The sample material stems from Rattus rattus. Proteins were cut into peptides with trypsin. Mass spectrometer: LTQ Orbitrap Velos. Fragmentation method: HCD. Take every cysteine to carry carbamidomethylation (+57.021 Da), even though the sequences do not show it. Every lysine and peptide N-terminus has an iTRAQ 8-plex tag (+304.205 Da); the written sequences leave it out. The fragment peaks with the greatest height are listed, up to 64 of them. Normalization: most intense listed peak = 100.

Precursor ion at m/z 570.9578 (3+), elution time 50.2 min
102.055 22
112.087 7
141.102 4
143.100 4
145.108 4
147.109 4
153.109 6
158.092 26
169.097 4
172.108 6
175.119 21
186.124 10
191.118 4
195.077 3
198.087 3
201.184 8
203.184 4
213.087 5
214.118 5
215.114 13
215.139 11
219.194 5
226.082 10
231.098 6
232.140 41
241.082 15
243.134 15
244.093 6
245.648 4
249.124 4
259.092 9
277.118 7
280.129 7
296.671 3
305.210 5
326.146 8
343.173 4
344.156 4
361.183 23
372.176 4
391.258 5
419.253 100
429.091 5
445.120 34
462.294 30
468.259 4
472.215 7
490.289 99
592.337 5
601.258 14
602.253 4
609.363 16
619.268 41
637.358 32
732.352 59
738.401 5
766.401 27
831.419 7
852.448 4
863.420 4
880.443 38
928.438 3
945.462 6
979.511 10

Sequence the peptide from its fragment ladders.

The precursor appears at m/z 570.9578 with charge 3+; its neutral mass is 1709.852 Da.

y series, C-terminal end first, starting from the mass of water plus a proton (19.018):
y1 175.119: +156.101 = R
y2 232.140: +57.021 = G
y3 361.183: +129.043 = E
y5 619.268: +258.085 = tentatively E + E
y6 732.352: +113.084 = L/I
y7 831.419: +99.067 = V
y8 945.462: +114.043 = N
Gap from the last y ion to MH+: 765.40 = residues not identified by this step

The b ions, taken from the N-terminus, build up from a proton (1.007):
b1 419.253: +418.246 = N with the terminal +304.21
b2 490.289: +71.036 = A
b3 637.358: +147.069 = F
b4 766.401: +129.043 = E
b5 880.443: +114.042 = N
b6 979.511: +99.068 = V

These singly charged ions give only part of the sequence: NAFENVL(258.085 Da)EGR. Each L may be isoleucine.

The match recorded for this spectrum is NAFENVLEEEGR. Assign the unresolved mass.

258.085 = EE (calculated 258.085)
Its calculated mass is 1709.853 Da, and the precursor gives 1709.852.

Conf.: 0.99
What each peak is:
* 175.119 = y1 +R
* 232.140 = y2 +G
* 361.183 = y3 +E
* 619.268 = y5 +EE
* 732.352 = y6 +L
* 831.419 = y7 +V
* 945.462 = y8 +N
* 419.253 = b1 +N
* 490.289 = b2 +A
* 637.358 = b3 +F
* 766.401 = b4 +E
* 880.443 = b5 +N
* 979.511 = b6 +V
* 158.092 = y1-NH3
* 215.114 = y2-NH3
* 343.173 = y3-H2O
* 344.156 = y3-NH3
* 472.215 = y4-H2O
* 601.258 = y5-H2O
* 928.438 = y8-NH3
* 863.420 = b5-NH3
* 391.258 = a1
* 462.294 = a2
* 609.363 = a3
* 738.401 = a4
* 852.448 = a5
* 186.124 = internal-NV-CO
* 214.118 = internal-NV
* 215.139 = internal-LE-CO
* 226.082 = internal-EN-H2O
* 231.098 = internal-EE-CO
* 241.082 = internal-EE-H2O
* 243.134 = internal-LE
* 244.093 = internal-EN
* 249.124 = internal-FE-CO
* 259.092 = internal-EE
* 277.118 = internal-FE
* 372.176 = internal-LEE
* 102.055 = imm E
* 112.087 = imm R-NH3
* 305.210 = tag ion
* 602.253 = y5-H2O isotope